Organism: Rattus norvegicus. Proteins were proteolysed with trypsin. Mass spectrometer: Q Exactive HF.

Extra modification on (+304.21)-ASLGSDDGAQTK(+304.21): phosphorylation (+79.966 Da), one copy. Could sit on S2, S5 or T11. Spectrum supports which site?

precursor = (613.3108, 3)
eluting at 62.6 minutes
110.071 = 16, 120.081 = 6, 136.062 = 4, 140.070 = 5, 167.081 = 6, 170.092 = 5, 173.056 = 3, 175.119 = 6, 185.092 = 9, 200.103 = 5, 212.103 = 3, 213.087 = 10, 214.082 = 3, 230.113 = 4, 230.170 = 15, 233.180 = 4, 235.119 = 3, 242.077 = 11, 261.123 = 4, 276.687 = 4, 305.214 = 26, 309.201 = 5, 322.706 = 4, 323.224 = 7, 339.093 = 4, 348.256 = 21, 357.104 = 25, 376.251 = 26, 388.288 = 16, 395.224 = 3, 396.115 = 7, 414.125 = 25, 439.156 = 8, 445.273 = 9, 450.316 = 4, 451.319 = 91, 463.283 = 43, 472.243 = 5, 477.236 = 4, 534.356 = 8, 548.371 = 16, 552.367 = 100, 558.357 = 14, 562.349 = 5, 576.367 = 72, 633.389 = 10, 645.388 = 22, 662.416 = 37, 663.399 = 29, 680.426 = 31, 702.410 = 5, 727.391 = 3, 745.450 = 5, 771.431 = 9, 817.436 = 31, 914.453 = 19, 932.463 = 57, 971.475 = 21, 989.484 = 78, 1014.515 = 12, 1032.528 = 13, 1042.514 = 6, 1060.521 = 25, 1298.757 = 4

b2+ at 463.283, b3+ at 576.367 and b4+ at 633.389: consistent with S5, not with S2. Ion(s) y2++ at 276.687, y2+ at 552.367 and y3+ at 680.426: match for S5, no match for T11. The modification lies on S5, hence (+304.21)-ASLGS(+79.97)DDGAQTK(+304.21).

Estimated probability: 0.99
Fragment assignments: 451.319 [y1+] | 552.367 [y2+] | 276.687 [y2++] | 680.426 [y3+] | 376.251 [b1+] | 463.283 [b2+] | 576.367 [b3+] | 633.389 [b4+] | 534.356 [y2-H2O+] | 662.416 [y3-H2O+] | 663.399 [y3-NH3+] | 445.273 [b2-H2O+] | 558.357 [b3-H2O+] | 702.410 [b5-H3PO4+] | 817.436 [b6-H3PO4+] | 932.463 [b7-H3PO4+] | 989.484 [b8-H3PO4+] | 1060.521 [b9-H3PO4+] | 348.256 [a1+] | 548.371 [a3+] | 173.056 [internal-DG] | 200.103 [internal-AQ] | 212.103 [internal-QT-H2O] | 230.113 [internal-QT] | 305.214 [tag ion]